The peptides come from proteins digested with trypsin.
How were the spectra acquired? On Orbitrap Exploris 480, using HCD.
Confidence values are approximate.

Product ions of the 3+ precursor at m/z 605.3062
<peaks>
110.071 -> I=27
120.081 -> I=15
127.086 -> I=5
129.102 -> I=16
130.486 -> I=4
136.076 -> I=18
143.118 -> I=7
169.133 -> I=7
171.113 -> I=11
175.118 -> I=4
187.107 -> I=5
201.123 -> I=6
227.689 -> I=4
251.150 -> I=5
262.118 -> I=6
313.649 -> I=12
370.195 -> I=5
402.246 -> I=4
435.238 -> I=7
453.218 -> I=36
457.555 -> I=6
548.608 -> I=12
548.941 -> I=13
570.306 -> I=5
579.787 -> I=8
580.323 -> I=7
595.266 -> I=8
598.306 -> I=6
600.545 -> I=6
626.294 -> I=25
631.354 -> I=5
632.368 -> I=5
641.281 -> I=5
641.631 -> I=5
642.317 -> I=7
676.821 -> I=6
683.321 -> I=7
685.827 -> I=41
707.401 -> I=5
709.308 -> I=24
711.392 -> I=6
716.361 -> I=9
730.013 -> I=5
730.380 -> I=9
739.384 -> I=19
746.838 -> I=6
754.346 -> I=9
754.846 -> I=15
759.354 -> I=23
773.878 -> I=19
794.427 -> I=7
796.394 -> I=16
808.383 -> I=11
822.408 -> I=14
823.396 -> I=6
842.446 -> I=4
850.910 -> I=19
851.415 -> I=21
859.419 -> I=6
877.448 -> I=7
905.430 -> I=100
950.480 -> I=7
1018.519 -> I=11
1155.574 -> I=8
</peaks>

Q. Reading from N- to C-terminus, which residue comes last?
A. R, that is, arginine.

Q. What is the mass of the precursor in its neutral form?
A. Computed: 1812.897 Da. Method: (m/z − 1.00728) × 3.

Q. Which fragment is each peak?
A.
  110.071 imm(H)
  136.076 imm(Y)
  143.118 a2
  171.113 b2
  175.118 y1
  251.150 LH internal
  435.238 y3
  453.218 y7(2+)
  548.608 y13(3+)
  548.941 y13(3+) 13C
  595.266 y4
  626.294 PN(deam)YLH internal
  642.317 b6-NH3
  709.308 y5
  716.361 y11(2+)
  773.878 y12(2+)
  796.394 b7
  808.383 y6
  822.408 y13(2+)
  850.910 y14(2+)
  851.415 y14(2+) 13C
  905.430 y7
  1018.519 y8
  1155.574 y9

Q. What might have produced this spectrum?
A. LGPN(deam)YLHIPVNC(cam)PYR
Confidence in the match: 98%